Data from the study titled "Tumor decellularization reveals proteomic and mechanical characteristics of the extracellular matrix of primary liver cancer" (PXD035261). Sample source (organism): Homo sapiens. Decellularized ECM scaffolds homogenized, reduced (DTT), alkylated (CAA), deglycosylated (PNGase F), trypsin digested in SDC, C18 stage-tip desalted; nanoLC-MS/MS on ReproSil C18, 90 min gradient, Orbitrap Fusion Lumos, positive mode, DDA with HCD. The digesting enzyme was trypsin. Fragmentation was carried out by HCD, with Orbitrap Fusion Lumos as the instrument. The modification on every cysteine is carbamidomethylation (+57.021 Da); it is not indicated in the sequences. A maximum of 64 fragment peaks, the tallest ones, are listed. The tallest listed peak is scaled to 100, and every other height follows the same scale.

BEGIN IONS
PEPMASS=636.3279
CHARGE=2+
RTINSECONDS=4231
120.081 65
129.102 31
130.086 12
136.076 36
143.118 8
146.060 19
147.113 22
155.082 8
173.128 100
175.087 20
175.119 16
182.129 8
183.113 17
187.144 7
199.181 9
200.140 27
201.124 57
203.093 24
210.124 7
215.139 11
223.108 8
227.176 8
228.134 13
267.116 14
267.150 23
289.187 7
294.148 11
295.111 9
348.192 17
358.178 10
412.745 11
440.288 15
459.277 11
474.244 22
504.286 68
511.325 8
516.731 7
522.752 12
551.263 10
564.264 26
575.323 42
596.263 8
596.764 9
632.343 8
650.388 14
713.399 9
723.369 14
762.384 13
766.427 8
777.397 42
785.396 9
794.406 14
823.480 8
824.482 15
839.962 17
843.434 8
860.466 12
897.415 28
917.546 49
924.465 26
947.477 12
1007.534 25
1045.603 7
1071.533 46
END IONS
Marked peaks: 147.113: y1 +K | 294.148: y2 +M(+15.99) | 504.286: y4 +PI | 575.323: y5 +A | 777.397: y6 +W(+15.99) | 924.465: y7 +F | 1071.533: y8 +F | 201.124: b2 +TV | 348.192: b3 +F | 129.102: y1-H2O | 130.086: y1-NH3 | 440.288: y4-CH4SO | 511.325: y5-CH4SO | 713.399: y6-CH4SO | 860.466: y7-CH4SO | 1007.534: y8-CH4SO | 183.113: b2-H2O | 173.128: a2 | 358.178: internal-PIM(+15.99) | 120.081: imm(F)
Call: TVFFW(+15.99)APIM(+15.99)K
Chance of being right: 90%
Modified residues: oxidation on W5 and oxidation on M9
Molecular formula: C63H90N12O14S
Intensity explained: 50%
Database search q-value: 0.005
Source protein: Mitochondrial pyruvate carrier 2 (MPC2, O95563)
Residues: 40-49
Taxon: Homo sapiens
Order not fixed by the main ion series: T1-V2, P7-I8